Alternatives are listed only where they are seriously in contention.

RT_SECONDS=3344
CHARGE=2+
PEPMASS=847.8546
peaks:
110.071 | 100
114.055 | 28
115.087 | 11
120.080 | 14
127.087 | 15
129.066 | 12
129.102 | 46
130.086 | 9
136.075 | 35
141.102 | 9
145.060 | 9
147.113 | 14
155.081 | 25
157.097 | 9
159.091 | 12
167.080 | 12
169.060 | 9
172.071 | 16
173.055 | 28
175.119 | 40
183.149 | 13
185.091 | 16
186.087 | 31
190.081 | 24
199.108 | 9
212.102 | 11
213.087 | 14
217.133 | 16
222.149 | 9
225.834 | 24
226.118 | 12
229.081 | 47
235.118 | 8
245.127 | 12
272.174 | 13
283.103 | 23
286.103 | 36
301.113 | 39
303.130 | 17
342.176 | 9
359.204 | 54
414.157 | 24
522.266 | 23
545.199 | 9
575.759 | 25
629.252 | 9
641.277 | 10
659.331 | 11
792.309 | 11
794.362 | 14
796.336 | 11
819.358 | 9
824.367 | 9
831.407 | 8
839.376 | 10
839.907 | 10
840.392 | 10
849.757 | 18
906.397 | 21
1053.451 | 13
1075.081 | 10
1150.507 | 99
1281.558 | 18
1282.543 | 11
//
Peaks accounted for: 175.119 = y(1), 359.204 = y(3), 522.266 = y(4), 659.331 = y(5), 819.358 = y(6), 906.397 = y(7), 1053.451 = y(8), 1150.507 = y(9), 575.759 = y(9)++, 1281.558 = y(10), 641.277 = y(10)++, 114.055 = b(1), 229.081 = b(2), 286.103 = b(3), 414.157 = b(4), 545.199 = b(5), 245.127 = y(2)-NH3, 342.176 = y(3)-NH3, 145.060 = int. DG-CO, 157.097 = int. PS-CO, 167.080 = int. PS-H2O, 173.055 = int. DG, 185.091 = int. PS, 186.087 = int. GQ, 301.113 = int. DGQ, 629.252 = int. PFSC(+57.02)H, 792.309 = int. PFSC(+57.02)HY, 110.071 = imm(H), 120.080 = imm(F), 136.075 = imm(Y)
Leading candidate: (+42.01)-ADGQMPFSC(+57.02)HYPSR, probability 0.99
Formula: C72H103N21O23S2
Monoisotopic mass: 1693.6977 Da
Error: -1.8 ppm
Explained intensity: 62%
Bond coverage: 12 of 13
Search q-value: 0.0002
Source protein: Heat shock protein beta-8 (HSPB8, Q9UJY1)
Position in protein: 2-15
Taxon: Homo sapiens
Neutral mass: 1693.695 Da
Order not shown by the fragments: P12-S13

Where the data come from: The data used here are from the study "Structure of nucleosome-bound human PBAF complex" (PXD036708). This sample is of Homo sapiens origin. Enzyme: trypsin. Run on Q Exactive, fragmented with HCD.